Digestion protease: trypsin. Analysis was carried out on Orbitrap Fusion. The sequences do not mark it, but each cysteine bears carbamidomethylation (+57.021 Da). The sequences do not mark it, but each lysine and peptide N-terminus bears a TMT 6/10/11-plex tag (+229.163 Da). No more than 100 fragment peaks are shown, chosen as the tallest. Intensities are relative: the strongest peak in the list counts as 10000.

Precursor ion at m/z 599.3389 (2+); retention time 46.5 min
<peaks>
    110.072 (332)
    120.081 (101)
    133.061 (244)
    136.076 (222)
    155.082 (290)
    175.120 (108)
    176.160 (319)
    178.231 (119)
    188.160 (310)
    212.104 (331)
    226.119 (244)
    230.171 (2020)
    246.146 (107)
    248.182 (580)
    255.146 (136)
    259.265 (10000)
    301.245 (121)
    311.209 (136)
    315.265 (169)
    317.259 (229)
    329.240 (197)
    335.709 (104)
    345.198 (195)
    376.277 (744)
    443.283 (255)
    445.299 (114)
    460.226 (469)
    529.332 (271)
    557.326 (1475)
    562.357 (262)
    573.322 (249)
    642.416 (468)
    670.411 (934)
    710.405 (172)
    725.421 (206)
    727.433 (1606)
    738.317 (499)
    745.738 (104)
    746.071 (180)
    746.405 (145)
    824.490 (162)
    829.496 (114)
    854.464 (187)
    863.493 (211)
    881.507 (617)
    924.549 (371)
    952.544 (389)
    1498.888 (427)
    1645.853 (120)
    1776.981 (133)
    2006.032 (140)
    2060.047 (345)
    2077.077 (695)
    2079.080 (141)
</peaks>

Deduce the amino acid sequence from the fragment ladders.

Charge 2+ and m/z 599.3389 put the neutral mass of the precursor at 1196.663 Da.

Reading from the N-terminal end, the b series starts at a proton (1.007):
b1 329.240: +328.233 = V with the terminal +229.16
b2 443.283: +114.043 = N
b3 557.326: +114.043 = N
b4 670.411: +113.085 = L/I
b5 727.433: +57.022 = G
b6 824.490: +97.057 = P
b7 881.507: +57.017 = G
b8 952.544: +71.037 = A
The last b ion falls 227.12 short of MH+ minus water, which corresponds to a gap, perhaps L/I + N, or Q + V

These steps get as far as VNNLGPGA<227.12>, leaving the gaps open. I and L are not distinguished.

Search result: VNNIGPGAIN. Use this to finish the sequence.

227.12: IN, 227.127 by calculation
The whole peptide comes to 1196.672 Da, against 1196.663 measured.

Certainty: 99%
Peak annotations:
133.061,y1
212.104,int(GPG)
226.119,int(PGA)
230.171,whole tag
246.146,y2
301.245,a1
329.240,b1
443.283,b2
529.332,a3
557.326,b3
642.416,a4
670.411,b4
710.405,b5-17
727.433,b5
824.490,b6
863.493,b7-18
881.507,b7
924.549,a8
952.544,b8